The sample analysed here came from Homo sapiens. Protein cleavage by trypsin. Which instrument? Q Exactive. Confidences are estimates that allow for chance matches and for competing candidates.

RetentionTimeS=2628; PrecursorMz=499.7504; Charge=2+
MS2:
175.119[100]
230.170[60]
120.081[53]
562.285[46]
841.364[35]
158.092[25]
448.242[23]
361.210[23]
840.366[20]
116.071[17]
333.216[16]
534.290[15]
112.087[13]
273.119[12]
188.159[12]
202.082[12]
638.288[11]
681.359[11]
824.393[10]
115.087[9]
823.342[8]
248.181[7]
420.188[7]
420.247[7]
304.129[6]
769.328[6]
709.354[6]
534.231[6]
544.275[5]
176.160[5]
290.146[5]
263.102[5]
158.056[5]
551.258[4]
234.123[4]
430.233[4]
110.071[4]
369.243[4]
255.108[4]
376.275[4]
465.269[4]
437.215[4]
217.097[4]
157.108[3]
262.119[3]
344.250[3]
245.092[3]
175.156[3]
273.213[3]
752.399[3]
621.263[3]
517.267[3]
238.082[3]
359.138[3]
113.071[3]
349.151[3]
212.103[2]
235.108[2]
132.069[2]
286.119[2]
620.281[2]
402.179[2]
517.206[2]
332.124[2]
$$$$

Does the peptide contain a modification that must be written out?
Yes. Modification entry: a TMT 6/10/11-plex tag on the N-terminus and oxidation on M5.

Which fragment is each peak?
112.09 → imm(R-NH3)
157.11 → y1-H2O
158.09 → y1-NH3
175.12 → y1
217.10 → y4-NH3(2+)
230.17 → cleaved tag
333.22 → a1
361.21 → b1
420.25 → a2
430.23 → b2-H2O
448.24 → b2
534.23 → y5-NH3
551.26 → y5
620.28 → y6-H2O
621.26 → y6-NH3
638.29 → y6
824.39 → b6

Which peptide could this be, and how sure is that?
[+229.1629]-MSTAM[+15.9949]GR, good

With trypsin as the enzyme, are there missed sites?
No missed cleavages.

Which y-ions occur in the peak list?
y1, y5 and y6.

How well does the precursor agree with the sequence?
Computed m/z 499.7517, giving -2.5 ppm error.